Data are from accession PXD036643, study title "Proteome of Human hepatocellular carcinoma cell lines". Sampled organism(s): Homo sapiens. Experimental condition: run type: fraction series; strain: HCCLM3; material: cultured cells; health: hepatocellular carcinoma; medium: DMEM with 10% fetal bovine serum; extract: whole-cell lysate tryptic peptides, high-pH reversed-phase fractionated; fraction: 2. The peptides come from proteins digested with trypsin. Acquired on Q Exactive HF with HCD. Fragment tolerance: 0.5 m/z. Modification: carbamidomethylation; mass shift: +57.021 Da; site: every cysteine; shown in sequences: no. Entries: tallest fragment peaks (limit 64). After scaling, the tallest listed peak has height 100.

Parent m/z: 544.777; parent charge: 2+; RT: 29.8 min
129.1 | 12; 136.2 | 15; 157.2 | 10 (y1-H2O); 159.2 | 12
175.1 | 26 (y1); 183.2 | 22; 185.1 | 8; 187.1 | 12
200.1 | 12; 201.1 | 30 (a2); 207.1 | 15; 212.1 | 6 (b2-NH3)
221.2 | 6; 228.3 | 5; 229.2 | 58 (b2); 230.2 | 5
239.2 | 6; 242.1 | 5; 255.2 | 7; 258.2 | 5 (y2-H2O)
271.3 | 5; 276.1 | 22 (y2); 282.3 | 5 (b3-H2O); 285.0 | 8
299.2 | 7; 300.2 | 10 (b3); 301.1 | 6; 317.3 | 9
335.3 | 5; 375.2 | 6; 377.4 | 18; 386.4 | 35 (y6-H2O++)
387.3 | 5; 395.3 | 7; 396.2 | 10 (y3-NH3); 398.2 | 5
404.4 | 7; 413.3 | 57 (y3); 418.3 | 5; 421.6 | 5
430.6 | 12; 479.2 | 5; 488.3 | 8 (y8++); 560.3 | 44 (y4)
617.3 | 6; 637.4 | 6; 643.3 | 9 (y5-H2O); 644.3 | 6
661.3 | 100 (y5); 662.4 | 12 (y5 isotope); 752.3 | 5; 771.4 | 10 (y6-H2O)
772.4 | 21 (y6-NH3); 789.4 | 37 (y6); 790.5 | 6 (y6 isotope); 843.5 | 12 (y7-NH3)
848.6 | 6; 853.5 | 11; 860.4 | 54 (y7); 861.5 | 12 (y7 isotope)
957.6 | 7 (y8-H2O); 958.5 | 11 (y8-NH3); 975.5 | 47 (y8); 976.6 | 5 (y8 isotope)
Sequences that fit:
1) LDAQTFHTR, confident
Mods: none
Chemical formula: C47H73N15O15
Theoretical neutral mass: 1087.5411 Da
Intensity explained: 69%
Specificity: one end was not made by the enzyme
Residues the ladder does not order: none